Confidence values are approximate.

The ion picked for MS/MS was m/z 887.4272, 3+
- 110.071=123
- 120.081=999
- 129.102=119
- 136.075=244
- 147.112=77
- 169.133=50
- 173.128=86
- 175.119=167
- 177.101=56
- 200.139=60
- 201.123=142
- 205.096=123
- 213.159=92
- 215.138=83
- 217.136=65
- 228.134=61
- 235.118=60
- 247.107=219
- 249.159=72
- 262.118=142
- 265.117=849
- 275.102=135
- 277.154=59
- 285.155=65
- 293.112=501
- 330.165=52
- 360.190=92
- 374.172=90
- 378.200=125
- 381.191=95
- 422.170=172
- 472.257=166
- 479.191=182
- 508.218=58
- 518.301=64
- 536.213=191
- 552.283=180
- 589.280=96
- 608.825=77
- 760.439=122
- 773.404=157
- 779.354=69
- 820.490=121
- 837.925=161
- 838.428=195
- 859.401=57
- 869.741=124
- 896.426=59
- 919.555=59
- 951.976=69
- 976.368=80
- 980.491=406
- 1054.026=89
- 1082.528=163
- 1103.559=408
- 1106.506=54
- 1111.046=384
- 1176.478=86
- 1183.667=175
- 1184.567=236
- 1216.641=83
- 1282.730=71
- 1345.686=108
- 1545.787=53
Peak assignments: 175.119 [y1 +R], 518.301 [y4 +TNK], 760.439 [y6 +NK], 1103.559 [y9 +PMD], 552.283 [y9²⁺], 1216.641 [y10 +L], 608.825 [y10²⁺], 1345.686 [y11 +E], 1545.787 [y13 +SI], 773.404 [y13²⁺], 837.925 [y14²⁺ +E], 951.976 [y16²⁺ +EV], 980.491 [y17²⁺ +G], 1054.026 [y18²⁺ +F], 1082.528 [y19²⁺ +G], 1111.046 [y20²⁺ +G], 293.112 [b2 +EY], 275.102 [b2-H2O], 422.170 [b3-H2O], 479.191 [b4-H2O], 536.213 [b5-H2O], 265.117 [a2], 173.128 [int. SI-CO], 177.101 [int. FG-CO], 201.123 [int. SI], 205.096 [int. FG], 262.118 [int. FGG], 330.165 [int. ESI], 120.081 [imm. F], 136.075 [imm. Y], 838.428 [y14²⁺ 13C]
Best match: EYFGGFGEVESIELPMDNKTNKR
Certainty: 99%
Formula: C117H178N30O39S | Calculated mass: 2659.2588 Da | Precursor error: +0.4 ppm | Matched intensity: 68% | From protein: Heterogeneous nuclear ribonucleoprotein D0 (HNRNPD, Q14103) | Location: 200-222 | Neutral mass: 2659.260 Da

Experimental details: The sample comes from Homo sapiens. Enzymatic digestion was performed using trypsin. The spectra were recorded with HCD fragmentation.